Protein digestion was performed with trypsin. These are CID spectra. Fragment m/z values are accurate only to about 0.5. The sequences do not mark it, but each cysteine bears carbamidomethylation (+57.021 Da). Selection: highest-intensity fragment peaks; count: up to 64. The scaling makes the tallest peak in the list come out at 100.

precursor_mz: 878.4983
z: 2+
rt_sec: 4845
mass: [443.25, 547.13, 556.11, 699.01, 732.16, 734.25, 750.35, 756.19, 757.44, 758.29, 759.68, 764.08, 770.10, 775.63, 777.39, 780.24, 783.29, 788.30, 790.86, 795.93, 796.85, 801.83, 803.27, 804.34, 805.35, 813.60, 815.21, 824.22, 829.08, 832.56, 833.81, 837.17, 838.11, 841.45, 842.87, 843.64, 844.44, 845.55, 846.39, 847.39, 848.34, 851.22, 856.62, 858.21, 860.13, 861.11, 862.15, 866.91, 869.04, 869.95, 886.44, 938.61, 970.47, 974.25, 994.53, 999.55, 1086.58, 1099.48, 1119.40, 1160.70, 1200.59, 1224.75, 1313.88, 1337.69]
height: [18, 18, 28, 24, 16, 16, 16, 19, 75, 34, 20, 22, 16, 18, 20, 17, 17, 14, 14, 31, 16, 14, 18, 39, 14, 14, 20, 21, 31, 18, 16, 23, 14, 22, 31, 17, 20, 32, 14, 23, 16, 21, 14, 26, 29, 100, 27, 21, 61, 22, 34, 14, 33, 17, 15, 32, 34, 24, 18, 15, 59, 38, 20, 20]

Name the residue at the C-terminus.
Lysine, i.e. K.

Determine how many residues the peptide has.
Length: 15 residues.

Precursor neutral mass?
Evaluating 2 × (m/z − 1.00728) gives 1754.982 Da.

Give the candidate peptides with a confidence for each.
TEVILNSLEPLWITK
ID confidence: 0.99
Other possibilities: none close

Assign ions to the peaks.
757.44 -> y6, 886.44 -> y7, 999.55 -> y8, 1086.58 -> y9, 1200.59 -> y10, 443.25 -> b4, 758.29 -> y6 M+1

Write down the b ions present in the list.
b4.